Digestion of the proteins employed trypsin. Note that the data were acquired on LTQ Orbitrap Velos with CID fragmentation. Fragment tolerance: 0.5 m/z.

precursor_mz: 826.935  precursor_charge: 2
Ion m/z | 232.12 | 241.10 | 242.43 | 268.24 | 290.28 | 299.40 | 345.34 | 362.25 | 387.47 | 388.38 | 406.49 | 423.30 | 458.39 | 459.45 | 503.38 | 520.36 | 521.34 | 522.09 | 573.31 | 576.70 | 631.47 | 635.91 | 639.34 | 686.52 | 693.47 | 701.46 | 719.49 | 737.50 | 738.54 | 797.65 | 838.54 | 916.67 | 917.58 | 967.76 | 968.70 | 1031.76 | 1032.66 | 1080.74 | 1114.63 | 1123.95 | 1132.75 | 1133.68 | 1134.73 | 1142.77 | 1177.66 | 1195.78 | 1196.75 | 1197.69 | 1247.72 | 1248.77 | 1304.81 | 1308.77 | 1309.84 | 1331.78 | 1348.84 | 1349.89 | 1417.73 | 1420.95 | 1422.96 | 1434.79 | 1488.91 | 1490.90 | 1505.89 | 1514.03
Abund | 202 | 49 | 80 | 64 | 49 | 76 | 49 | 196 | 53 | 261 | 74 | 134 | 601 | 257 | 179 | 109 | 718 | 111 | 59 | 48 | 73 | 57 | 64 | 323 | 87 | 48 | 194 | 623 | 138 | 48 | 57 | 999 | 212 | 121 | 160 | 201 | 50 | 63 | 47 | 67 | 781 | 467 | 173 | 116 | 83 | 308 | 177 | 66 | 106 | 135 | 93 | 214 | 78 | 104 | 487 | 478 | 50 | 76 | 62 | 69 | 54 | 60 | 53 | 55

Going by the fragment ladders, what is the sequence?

Converting the precursor at m/z 826.935 (2+) to neutral mass gives 1651.855 Da.

Beginning at water plus a proton (19.018), read the y ions from the C-terminus:
y2 232.12: +213.10 = a gap that could be G + R, or N + V
y3 345.34: +113.22 = L/I
y4 458.39: +113.05 = L/I
y5 573.31: +114.92 = D
y6 686.52: +113.21 = L/I
y8 916.67: +230.15 = a gap that could be D + D, or E + T, or M + V
y9 1031.76: +115.09 = D
y10 1132.75: +100.99 = T
y11 1247.72: +114.97 = D
From the end of the y ladder to the whole peptide (MH+): 405.14 = T with the terminal +304.21

Beginning at a proton (1.007), read the b ions from the N-terminus:
b1 406.49: +405.48 = T with the terminal +304.21
b2 521.34: +114.85 = D
b4 737.50: +216.16 = a gap that could be D + T, or E + S
b5 838.54: +101.04 = T
b6 967.76: +129.22 = E
b7 1080.74: +112.98 = L/I
b8 1195.78: +115.04 = D
b9 1308.77: +112.99 = L/I
The gap from the last b ion to the whole peptide (MH+, less water) is 326.08, which corresponds to maybe Y + Y

Reading, N- to C-terminus: [+304.2054]-TDTDTELDLL[gap 213.10] (unresolved stretches are given as masses). I and L are not distinguished.

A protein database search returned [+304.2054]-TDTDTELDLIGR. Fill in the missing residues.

Gap 213.10 -> GR (213.123)
Peptide mass: 1651.857 Da (calculated).

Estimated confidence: secure
Fragment annotation: 232.12: y2, 345.34: y3, 406.49: b1, 458.39: y4, 459.45: y4 iso1, 503.38: b2-H2O, 521.34: b2, 573.31: y5, 686.52: y6, 719.49: b4-H2O, 737.50: b4, 738.54: b4 iso1, 797.65: y7-H2O, 838.54: b5, 916.67: y8, 917.58: y8 iso1, 967.76: b6, 1031.76: y9, 1032.66: y9 iso1, 1080.74: b7, 1114.63: y10-H2O, 1132.75: y10, 1133.68: y10 iso1, 1177.66: b8-H2O, 1195.78: b8, 1196.75: b8 iso1, 1247.72: y11, 1308.77: b9, 1309.84: b9 iso1